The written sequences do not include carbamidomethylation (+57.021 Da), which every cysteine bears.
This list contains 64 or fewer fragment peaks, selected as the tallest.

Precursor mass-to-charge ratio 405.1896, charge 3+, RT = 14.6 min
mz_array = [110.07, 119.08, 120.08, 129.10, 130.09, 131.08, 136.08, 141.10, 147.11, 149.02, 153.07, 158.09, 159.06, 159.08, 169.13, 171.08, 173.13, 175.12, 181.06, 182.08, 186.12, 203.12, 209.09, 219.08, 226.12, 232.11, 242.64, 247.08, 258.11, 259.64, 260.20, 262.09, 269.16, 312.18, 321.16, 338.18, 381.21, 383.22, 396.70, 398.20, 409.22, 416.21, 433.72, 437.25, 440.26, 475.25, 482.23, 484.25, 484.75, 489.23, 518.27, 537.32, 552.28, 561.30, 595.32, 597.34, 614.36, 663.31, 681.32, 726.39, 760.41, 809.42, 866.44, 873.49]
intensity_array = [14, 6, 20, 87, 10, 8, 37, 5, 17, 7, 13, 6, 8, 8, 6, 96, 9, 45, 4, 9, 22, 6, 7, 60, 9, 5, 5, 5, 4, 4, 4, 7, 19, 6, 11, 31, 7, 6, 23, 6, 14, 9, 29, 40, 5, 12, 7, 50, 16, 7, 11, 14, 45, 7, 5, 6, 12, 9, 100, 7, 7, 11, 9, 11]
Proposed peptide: DMTGKEDVYR - 0.99
PTMs: none | Calculated mass: 1212.5445 Da | Error: +2.0 ppm | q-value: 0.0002 | Protein: Coatomer subunit gamma-2 (COPG2, Q9UBF2) | Location: 112-121 | Organism: Homo sapiens | Precursor neutral mass: 1212.547 Da
Explained peaks: 131.08 internal-TG-CO, 136.08 imm Y, 158.09 y1-NH3, 159.08 internal-TG, 175.12 y1, 186.12 internal-GK, 219.08 a2, 247.08 b2, 321.16 y2-NH3, 338.18 y2, 396.70 y6-NH3++, 416.21 internal-TGKE, 433.72 y7++, 437.25 y3, 475.25 y8-H2O++, 552.28 y4, 663.31 y5-H2O, 681.32 y5, 809.42 y6, 866.44 y7

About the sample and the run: Species of origin: Homo sapiens. Conditions of this sample: strain: RPMI8226; material: myeloma cell line immunoprecipitate; genotype: transfected with HA-EZH2 plasmid; treatment: anti-HA immunoprecipitation (bait HA-EZH2); extract: anti-HA immunoprecipitate, SDS-PAGE gel band, trypsin digest. The protein sample was treated with trypsin for digestion. The spectra come from LTQ Orbitrap, and fragmentation was by HCD.